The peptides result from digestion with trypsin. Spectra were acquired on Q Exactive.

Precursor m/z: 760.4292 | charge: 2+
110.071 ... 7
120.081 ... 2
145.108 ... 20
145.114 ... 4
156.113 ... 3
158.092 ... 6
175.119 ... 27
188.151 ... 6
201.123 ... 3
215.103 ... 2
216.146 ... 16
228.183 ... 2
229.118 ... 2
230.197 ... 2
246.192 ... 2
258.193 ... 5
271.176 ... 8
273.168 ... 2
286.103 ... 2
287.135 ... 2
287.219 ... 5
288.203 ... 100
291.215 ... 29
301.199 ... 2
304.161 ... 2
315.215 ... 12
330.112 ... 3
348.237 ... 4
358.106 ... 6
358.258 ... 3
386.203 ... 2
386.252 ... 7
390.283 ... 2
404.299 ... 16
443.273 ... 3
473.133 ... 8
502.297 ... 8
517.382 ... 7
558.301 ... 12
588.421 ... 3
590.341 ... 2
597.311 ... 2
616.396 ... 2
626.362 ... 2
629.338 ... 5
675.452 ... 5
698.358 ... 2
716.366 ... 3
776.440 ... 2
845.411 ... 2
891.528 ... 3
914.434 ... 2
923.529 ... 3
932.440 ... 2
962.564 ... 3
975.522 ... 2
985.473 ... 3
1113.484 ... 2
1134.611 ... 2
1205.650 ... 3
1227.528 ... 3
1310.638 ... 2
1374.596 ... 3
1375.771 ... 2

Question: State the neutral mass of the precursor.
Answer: It is 1518.844 Da, since (m/z − 1.00728) × 2 gives that value.

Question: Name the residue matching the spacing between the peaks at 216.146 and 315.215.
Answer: Taking the difference yields 99.069, in agreement with valine (V), residue mass 99.068.

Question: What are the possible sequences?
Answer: (itraq4)-AVAGDASESALLK(itraq4) (99%)

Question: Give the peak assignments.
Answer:
145.11 tag ion
188.15 a1
216.15 b1
287.22 a2
291.22 y1
315.22 b2
358.26 a3
386.25 b3
404.30 y2
443.27 b4
517.38 y3
558.30 b5
588.42 y4
629.34 b6
675.45 y5
698.36 b7-H2O
716.37 b7
845.41 b8
891.53 y7
914.43 b9-H2O
932.44 b9
962.56 y8
985.47 b10-H2O
1134.61 y10
1205.65 y11

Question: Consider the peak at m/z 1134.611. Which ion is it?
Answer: It is y10 at m/z 1134.611: the last 10 residues (GDASESALLK), charge 1+.

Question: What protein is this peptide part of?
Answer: Sodium/potassium-transporting ATPase subunit alpha-1 (Atp1a1, Q8VDN2), residues 446 to 458.

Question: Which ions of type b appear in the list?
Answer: b1, b2, b3, b4, b5, b6, b7, b8 and b9.